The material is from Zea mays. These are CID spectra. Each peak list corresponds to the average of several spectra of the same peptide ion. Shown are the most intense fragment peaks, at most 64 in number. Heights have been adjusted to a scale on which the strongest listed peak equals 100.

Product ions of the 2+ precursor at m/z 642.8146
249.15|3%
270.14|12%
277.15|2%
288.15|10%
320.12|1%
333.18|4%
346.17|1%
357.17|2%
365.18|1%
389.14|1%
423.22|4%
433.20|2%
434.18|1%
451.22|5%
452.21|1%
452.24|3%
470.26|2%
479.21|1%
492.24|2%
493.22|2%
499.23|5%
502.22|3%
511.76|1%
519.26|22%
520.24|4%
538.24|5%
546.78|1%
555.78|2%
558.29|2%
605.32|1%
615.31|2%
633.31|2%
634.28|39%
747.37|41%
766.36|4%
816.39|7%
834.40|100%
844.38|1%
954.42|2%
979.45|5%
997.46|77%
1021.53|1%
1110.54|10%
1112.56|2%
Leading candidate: SSIYSLDWTGR
Match probability: 0.99
Molecular formula: C57H85N15O19 | Theoretical neutral mass: 1283.6146 Da | Explained intensity: 91% | Cleavages seen: 7 of 10 | Order not shown by the fragments: T9-R11
Annotation: 249.15 internal IY-CO | 270.14 b3-H2O | 277.15 internal IY | 288.15 b3 | 333.18 y3 | 365.18 y6-H2O++ | 423.22 a4 | 433.20 b4-H2O | 451.22 b4 | 452.21 b4 M+1 | 479.21 internal YSLD | 499.23 y8++ | 502.22 y4-NH3 | 519.26 y4 | 520.24 b5-H2O | 538.24 b5 | 546.78 y9-H2O++ | 555.78 y9++ | 633.31 b6-H2O | 634.28 y5 | 747.37 y6 | 766.36 b7 | 816.39 y7-H2O | 834.40 y7 | 979.45 y8-H2O | 997.46 y8